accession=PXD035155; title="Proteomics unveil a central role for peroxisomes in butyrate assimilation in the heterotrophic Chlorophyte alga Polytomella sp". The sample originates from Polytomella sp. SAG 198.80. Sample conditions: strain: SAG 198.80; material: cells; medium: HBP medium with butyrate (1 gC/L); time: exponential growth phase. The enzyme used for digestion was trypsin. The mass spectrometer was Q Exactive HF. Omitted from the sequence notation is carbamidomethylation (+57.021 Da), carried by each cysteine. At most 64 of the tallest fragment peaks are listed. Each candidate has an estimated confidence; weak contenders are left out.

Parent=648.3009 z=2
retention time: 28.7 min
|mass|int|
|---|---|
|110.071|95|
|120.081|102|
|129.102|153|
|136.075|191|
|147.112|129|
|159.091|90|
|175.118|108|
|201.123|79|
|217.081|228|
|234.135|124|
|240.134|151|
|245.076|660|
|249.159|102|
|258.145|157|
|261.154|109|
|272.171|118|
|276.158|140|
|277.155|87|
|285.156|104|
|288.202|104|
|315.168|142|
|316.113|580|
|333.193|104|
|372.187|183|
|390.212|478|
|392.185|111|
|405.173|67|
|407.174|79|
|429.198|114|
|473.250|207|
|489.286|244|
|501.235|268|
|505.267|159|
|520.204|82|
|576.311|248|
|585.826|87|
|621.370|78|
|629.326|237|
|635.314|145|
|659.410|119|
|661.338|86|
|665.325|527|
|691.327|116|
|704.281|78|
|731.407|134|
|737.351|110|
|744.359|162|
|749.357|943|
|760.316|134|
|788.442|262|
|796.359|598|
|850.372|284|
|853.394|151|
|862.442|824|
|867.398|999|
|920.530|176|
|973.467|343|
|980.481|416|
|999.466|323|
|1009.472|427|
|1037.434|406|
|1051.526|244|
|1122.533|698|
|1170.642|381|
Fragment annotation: 147.112 [y1 +K], 261.154 [y2 +N], 665.325 [y5 +FQE], 796.359 [y6 +M], 867.398 [y7 +A], 980.481 [y8 +L], 1051.526 [y9 +A], 245.076 [b2 +DE], 316.113 [b3 +A], 429.198 [b4 +L], 129.102 [y1-H2O], 372.187 [y3-H2O], 501.235 [y4-NH3], 850.372 [y7-NH3], 217.081 [a2], 405.173 [int. FQE], 407.174 [int. MFQ], 120.081 [imm F]
Top candidate: DEALAMFQENK
Match confidence: very high
Modified residues: none
Molecular formula: C55H86N14O20S
Calculated mass: 1294.5864 Da
Error: +0.7 ppm
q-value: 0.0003
Source protein: threonine--tRNA ligase (PPAR00522_LOCUS19218, A0A7S0VMW3)
Protein positions: 214-224
Observed mass: 1294.587 Da